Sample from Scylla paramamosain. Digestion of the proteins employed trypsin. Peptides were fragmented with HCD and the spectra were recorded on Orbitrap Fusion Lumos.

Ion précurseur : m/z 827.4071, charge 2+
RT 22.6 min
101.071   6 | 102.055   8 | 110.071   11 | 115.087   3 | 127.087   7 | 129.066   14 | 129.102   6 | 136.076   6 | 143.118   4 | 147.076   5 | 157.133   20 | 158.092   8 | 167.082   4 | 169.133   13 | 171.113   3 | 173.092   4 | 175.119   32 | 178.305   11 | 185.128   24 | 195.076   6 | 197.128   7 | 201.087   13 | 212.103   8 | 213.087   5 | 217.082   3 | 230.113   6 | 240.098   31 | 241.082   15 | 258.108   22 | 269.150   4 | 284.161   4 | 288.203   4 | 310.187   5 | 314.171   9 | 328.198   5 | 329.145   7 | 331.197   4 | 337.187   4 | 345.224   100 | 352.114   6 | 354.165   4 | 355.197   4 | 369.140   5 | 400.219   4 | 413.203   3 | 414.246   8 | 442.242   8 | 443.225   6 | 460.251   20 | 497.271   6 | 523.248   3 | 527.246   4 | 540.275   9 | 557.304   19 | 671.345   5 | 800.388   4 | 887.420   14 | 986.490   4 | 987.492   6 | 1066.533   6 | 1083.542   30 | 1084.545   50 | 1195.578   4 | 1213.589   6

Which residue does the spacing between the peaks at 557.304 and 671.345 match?
The residue matching the gap of 114.041 is asparagine (N), residue mass 114.043.

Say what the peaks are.
101.071 = imm(Q) | 102.055 = imm(E) | 143.118 = internal-GL-CO | 157.133 = a2 | 158.092 = y1-NH3 | 169.133 = internal-PV-CO | 171.113 = internal-GL | 173.092 = internal-AE-CO | 175.119 = y1 | 185.128 = b2 | 197.128 = internal-PV | 201.087 = internal-AE | 212.103 = internal-NP | 213.087 = internal-PN[Deamidated] | 217.082 = internal-SE | 230.113 = internal-EQ-CO | 240.098 = internal-EQ-H2O | 258.108 = internal-EQ | 284.161 = internal-PVS | 288.203 = y2 | 314.171 = b3 | 328.198 = y3-NH3 | 329.145 = internal-AEQ | 345.224 = y3 | 413.203 = internal-EPVS | 442.242 = y4-H2O | 443.225 = y4-NH3 | 460.251 = y4 | 527.246 = internal-PVSEN | 540.275 = y5-NH3 | 557.304 = y5 | 671.345 = y6 | 800.388 = y7 | 887.420 = y8 | 986.490 = y9 | 1083.542 = y10

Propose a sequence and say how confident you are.
1. LAEQEPVSENPN[Deamidated]GLR - 99%